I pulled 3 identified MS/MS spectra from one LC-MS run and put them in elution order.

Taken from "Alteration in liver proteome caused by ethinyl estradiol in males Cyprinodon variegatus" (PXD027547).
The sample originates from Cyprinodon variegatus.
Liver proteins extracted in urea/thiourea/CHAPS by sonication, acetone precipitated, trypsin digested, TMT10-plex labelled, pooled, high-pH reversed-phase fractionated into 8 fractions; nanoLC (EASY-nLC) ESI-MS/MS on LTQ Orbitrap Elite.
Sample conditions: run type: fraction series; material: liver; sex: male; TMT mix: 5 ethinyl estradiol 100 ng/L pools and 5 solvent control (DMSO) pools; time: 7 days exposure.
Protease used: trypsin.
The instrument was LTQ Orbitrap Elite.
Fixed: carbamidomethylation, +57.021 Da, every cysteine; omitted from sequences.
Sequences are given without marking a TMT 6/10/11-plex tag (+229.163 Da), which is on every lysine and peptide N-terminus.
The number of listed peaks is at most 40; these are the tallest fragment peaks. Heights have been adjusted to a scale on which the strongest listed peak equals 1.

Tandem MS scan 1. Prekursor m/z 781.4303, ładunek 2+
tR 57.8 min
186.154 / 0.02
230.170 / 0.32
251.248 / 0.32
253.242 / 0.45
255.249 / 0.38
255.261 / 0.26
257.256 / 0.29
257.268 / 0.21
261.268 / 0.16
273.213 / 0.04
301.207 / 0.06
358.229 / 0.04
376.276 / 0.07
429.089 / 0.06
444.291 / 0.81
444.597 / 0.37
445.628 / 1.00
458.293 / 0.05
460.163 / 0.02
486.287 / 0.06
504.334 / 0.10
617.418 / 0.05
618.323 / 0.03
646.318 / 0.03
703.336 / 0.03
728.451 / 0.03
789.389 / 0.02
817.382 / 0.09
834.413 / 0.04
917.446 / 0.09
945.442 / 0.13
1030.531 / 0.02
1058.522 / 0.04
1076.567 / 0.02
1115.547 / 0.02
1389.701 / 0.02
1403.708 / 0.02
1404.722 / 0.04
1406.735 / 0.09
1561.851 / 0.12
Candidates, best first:
#1 AGQCGNQIGAK (confidence 90%)
Precursor error: +0.8 ppm
Observed mass: 1560.846 Da
Cleavage: one end was not made by the enzyme
What each peak is: intact tag 230.17; b7 945.44; precursor 1561.85; y3 504.33; b6 817.38; a7 917.45; y1 376.28; b1 301.21; b3 486.29; y4 617.42; a3 458.29; b2 358.23; b8 1058.52; a1 273.21; b4 646.32; a4 618.32; y5-NH3 728.45; b5 703.34; a6 789.39; y8 1076.57; a8 1030.53; b9 1115.55

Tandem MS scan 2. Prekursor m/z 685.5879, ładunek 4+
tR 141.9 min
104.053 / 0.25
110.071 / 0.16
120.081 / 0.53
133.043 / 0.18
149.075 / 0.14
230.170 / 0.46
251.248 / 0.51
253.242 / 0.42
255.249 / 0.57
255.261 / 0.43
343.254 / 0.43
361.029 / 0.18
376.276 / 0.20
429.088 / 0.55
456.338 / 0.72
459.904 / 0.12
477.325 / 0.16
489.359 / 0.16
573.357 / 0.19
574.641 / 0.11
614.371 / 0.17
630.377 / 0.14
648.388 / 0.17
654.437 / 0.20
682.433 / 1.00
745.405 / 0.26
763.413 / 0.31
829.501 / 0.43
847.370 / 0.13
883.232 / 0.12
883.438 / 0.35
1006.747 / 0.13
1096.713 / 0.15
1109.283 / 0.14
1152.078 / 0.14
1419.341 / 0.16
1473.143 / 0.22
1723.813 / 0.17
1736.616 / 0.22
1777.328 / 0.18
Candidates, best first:
#1 IIPEFMCQGGDFTNHN(deam)GTGGK (confidence 85%)
Precursor error: +1.0 ppm
Observed mass: 2738.322 Da
What each peak is: b4 682.43; b2 456.34; Imm-F 120.08; intact tag 230.17; b1 343.25; b5 829.50; y7-NH3 883.44; y6 763.41; y6-H2O 745.41; Imm-M 104.05; a4 654.44; y1 376.28; y4-H2O 573.36; Imm-C(cam) 133.04; y5 648.39; Imm-H 110.07; y5-H2O 630.38

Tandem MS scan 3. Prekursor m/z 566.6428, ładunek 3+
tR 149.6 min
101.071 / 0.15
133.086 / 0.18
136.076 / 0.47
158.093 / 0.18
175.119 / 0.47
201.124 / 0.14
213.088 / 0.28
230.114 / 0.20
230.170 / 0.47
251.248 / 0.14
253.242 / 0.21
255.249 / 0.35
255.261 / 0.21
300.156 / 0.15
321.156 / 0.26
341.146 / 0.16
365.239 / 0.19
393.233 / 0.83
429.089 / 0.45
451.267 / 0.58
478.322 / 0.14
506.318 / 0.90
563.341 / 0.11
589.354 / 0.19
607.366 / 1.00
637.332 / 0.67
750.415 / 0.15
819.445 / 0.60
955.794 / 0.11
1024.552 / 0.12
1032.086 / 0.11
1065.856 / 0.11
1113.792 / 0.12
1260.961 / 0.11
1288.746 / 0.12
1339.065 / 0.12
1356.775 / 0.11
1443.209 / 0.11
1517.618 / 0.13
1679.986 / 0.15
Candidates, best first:
#1 YITPDQLADLYR with an M+1 precursor (confidence 95%)
Observed mass: 1696.907 Da (M+1 peak)
What each peak is: b3 607.37; b2 506.32; b1 393.23; y5 637.33; b5 819.45; y3 451.27; intact tag 230.17; y1 175.12; Imm-Y 136.08; internal PD 213.09; y2-NH3 321.16; b3-H2O 589.35; a1 365.24; y1-NH3 158.09; internal PDQ 341.15; Imm-Q 101.07; internal LAD 300.16; y6 750.42; a2 478.32